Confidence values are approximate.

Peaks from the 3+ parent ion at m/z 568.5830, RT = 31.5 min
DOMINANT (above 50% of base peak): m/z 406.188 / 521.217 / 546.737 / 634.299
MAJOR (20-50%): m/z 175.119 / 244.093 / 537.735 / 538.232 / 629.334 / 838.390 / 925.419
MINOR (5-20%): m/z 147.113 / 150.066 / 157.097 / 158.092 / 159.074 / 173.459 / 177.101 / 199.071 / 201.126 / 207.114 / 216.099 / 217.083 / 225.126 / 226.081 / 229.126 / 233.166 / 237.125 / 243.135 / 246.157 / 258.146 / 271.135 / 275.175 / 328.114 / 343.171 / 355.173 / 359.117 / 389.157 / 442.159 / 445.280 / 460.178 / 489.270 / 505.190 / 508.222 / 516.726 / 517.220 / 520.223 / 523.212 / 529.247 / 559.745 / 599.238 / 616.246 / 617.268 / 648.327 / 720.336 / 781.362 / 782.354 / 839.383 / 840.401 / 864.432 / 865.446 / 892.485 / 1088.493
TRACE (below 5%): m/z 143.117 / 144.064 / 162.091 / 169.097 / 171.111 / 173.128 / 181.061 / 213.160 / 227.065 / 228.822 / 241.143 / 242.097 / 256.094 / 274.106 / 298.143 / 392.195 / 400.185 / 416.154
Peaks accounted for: b2 at 157.097; y1-NH3 at 158.092; y1 at 175.119; DT-H2O internal at 199.071; NE-CO internal at 216.099; DT internal at 217.083; NE-H2O internal at 226.081; y2-NH3 at 229.126; NE internal at 244.093; y2 at 246.157; b3 at 271.135; y3-NH3 at 389.157; b4 at 400.185; y3 at 406.188; y4 at 521.217; b6-NH3 at 599.238; b6 at 616.246; y5-NH3 at 617.268; y5 at 634.299; y6 at 781.362; y7 at 838.390; y8 at 925.419; y9 at 1088.493
Best candidate: GVNEDTYSGFLDC(cam)AR (high)
Modifications: carbamidomethylation on C13
Molecular formula: C71H106N20O27S
Calculated mass: 1702.7257 Da
Mass error: +0.9 ppm
Share of listed intensity explained: 51%
Cleavages seen: 12 of 14
Organism: Mus musculus
Measured neutral mass: 1702.727 Da

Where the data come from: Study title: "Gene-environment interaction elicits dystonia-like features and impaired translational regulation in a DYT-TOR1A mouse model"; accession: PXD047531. Biological source: Mus musculus. Tissue lysed in RIPA buffer, acetone precipitated, reduced and alkylated, separated by SDS-PAGE, each lane cut into 15 slices and digested in-gel with trypsin; nanoLC-MS/MS on Orbitrap Fusion, 30 min C18 gradient, HCD, data-dependent label-free acquisition. Recorded for this sample: material: cerebral cortex; treatment: naive (no nerve injury); fraction: 5. enzyme=trypsin. The fragmentation method was HCD, and the measurements were made on Orbitrap Fusion.